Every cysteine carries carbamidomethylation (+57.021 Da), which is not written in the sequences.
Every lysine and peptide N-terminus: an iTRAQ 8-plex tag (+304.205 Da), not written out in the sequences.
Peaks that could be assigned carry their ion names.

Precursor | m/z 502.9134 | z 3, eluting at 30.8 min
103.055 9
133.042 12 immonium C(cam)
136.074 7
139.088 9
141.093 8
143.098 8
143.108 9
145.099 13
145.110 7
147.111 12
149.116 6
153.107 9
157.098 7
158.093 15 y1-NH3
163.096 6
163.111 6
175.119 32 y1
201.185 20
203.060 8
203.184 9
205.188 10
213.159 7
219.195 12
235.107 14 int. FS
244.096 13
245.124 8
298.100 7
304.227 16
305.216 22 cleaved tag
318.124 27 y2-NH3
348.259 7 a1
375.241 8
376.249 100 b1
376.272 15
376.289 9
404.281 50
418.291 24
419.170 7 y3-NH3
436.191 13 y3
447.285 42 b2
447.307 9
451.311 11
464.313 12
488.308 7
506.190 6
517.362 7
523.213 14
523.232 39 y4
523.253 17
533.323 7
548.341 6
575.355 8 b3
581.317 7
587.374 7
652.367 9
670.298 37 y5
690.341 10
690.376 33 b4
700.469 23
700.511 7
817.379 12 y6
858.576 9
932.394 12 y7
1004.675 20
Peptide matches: {"AAQDFFSTCR": "very high"}
Chemical formula: C58[13C]7H99N18[15N]O20S; Calculated mass: 1505.7240 Da; Precursor mass error: -3.7 ppm; Matched intensity: 45%; Cleavages seen: 8 of 9; Neutral mass: 1505.718 Da; Order not fixed by the main ion series: T8-C9

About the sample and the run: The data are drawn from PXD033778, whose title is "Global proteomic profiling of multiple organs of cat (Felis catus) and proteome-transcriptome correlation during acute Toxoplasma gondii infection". Species sampled: Felis catus. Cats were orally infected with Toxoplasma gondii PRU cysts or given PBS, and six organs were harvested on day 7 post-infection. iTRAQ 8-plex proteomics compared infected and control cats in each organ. Recorded for this sample: time: 7 days post-infection. Proteolysis was carried out with trypsin. The instrument was TripleTOF 5600.